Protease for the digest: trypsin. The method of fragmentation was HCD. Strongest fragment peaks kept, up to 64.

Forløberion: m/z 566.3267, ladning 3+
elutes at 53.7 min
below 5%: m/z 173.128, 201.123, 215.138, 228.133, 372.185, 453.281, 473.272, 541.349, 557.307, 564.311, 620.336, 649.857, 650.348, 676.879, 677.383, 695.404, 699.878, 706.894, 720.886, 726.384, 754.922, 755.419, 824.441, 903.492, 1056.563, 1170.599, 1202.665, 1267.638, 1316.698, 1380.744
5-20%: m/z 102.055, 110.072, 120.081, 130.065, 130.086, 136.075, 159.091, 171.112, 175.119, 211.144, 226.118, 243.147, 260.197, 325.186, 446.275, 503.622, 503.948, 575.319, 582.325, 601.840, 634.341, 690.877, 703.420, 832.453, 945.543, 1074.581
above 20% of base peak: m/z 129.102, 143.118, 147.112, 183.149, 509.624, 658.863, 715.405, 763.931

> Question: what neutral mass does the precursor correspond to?
Computed: 1695.958 Da. Method: (m/z − 1.00728) × 3.

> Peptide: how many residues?
14 residues long.

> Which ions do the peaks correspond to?
immonium E (102.055), y1-H2O (129.102), y1-NH3 (130.086), a2 (143.118), y1 (147.112), immonium W (159.091), b2 (171.112), internal LP-CO (183.149), internal LP (211.144), internal LN (228.133), internal NK (243.147), y2 (260.197), internal PLN (325.186), internal NKE (372.185), y3 (446.275), internal PLNK (453.281), y7++ (473.272), y12+++ (509.624), y4-H2O (557.307), y4 (575.319), internal PLNKE (582.325), y9++ (601.840), y10-H2O++ (649.857), y10-NH3++ (650.348), y10++ (658.863), internal PLNKEI (695.404), y5 (703.420), y11-NH3++ (706.894), y11++ (715.405), y12-H2O++ (754.922), y12-NH3++ (755.419), y12++ (763.931), y6 (832.453), y7 (945.543), y8-H2O (1056.563), y8 (1074.581), y9 (1202.665)

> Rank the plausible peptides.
{"GLPLNKEIEKEWLK": "99%"}